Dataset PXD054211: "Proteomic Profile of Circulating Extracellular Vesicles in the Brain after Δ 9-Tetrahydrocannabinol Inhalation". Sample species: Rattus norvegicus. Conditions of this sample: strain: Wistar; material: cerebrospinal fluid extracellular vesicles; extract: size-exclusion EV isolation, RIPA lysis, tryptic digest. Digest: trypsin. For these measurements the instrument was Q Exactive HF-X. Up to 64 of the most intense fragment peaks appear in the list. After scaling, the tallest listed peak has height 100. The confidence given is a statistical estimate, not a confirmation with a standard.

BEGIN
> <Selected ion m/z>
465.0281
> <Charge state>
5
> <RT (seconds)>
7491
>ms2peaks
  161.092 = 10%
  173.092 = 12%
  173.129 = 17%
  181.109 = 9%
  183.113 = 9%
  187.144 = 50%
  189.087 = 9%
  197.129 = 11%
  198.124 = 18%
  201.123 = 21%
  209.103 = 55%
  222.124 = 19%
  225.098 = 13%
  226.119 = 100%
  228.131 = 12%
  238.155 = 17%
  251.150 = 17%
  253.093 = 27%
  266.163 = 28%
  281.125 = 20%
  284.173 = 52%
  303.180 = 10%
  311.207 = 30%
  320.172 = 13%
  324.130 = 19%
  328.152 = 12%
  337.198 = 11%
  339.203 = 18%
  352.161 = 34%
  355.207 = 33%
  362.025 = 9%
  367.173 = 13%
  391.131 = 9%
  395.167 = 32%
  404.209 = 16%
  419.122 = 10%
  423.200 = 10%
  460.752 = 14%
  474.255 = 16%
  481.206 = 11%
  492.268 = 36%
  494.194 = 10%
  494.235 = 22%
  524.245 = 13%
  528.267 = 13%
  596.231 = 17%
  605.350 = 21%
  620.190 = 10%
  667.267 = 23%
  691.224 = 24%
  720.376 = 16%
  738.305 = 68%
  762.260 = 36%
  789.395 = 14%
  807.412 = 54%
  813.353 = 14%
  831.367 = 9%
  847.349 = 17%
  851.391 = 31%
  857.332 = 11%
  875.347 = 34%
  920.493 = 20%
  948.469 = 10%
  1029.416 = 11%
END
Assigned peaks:
226.119: int(PGA)
266.163: y2-H2O+
284.173: y2+
303.180: y5++
324.130: int(ADH)
337.198: y3-H2O+
339.203: int(LPGA)
352.161: int(DHV)
355.207: y3+
367.173: a4+
395.167: b4+
404.209: y7++
423.200: int(ADHV)
460.752: y8++
474.255: y4-H2O+
481.206: int(DHVE)
492.268: y4+
494.235: b5+
605.350: y5+
720.376: y6+
762.260: b7+
789.395: y7-H2O+
807.412: y7+
847.349: a8+
857.332: b8-H2O+
875.347: b8+
920.493: y8+
1029.416: b10+
Potential peptides:
#1 AADHVEDLPGALSTLSDLHAHK plus an aluminium ion in place of three protons (+23.958 Da), site not determined, probable
Neutral mass: 2320.104 Da